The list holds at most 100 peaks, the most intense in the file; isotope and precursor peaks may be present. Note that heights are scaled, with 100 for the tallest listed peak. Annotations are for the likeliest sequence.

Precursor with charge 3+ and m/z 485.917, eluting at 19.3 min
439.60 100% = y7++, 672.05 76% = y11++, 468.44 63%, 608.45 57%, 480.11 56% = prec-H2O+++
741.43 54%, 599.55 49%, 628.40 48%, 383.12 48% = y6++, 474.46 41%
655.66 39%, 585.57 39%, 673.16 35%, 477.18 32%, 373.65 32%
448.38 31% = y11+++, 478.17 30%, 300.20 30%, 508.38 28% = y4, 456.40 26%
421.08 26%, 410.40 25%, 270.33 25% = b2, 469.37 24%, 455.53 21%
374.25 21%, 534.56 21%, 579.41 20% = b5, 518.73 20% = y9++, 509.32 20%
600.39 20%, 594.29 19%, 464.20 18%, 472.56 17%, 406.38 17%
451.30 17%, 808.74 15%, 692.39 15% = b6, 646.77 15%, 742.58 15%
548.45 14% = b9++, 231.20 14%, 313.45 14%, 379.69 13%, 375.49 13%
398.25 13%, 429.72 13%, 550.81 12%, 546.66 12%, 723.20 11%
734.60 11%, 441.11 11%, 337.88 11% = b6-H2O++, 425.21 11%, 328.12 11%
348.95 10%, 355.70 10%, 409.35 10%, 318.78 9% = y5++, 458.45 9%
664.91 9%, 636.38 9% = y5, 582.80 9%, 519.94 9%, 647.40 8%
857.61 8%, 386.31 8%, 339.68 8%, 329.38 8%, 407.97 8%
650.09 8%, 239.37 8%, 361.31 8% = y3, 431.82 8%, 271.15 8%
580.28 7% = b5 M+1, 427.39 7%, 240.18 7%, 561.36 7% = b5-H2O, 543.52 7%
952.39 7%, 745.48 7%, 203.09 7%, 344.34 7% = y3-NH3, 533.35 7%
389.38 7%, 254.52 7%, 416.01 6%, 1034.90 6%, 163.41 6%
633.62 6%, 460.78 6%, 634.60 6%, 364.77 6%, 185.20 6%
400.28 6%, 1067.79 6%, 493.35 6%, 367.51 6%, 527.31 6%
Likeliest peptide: LRC[Trioxidation]ASIQKFGER - 85%
Protein match: Albumin (ALB, P02769) | Organism: Bos taurus | Observed mass: 1454.729 Da | Residues whose order the peaks leave open: A4-S5, G10-R12

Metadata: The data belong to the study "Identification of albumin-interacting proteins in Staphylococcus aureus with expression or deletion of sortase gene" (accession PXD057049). Organism(s): Staphylococcus aureus. Sample details: genotype: srtA deletion; treatment: albumin bait; extract: albumin pull-down. Proteolytic enzyme: trypsin. Acquisition: CID on LTQ Orbitrap Elite. Fragments were measured at unit resolution, so match them within 0.5 m/z.